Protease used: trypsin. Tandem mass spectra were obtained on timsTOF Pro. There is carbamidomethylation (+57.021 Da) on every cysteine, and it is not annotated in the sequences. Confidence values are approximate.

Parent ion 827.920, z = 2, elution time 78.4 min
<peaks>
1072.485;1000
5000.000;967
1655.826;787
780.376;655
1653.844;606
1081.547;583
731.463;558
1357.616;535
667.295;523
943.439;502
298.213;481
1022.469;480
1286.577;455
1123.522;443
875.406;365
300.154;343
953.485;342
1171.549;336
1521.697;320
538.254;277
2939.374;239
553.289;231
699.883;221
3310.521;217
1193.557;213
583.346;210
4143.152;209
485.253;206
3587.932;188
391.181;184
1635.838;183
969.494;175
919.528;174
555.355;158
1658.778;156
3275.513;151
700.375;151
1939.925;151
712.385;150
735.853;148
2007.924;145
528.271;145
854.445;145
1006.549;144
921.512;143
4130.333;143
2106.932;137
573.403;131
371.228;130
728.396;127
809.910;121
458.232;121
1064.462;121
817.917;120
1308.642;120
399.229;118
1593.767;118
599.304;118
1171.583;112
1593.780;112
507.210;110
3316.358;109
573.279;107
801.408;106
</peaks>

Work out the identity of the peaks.
y3 +EDK at 391.181, y4 +F at 538.254, y5 +E at 667.295, y6 +L at 780.376, y7 +Y at 943.439, y8 +E at 1072.485, y9 +V at 1171.549, y10 +D at 1286.577, y11 +A at 1357.616, y12++ +L at 735.853, b3 +AIL at 298.213, b6 +ADV at 583.346, b7 +E at 712.385, LAD internal at 300.154, DVEY internal at 507.210

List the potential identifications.
AILADVEYLEFEDK
Estimated confidence: 0.99

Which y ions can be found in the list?
y3, y4, y5, y6, y7, y8, y9, y10, y11 and y12.

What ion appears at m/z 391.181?
m/z 391.181: y3, the last 3 residues (EDK), charge 1+.

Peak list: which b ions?
b3, b6 and b7.

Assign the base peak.
The identity of the m/z 1072.485 peak is y8: the last 8 residues (EYLEFEDK), charge 1+.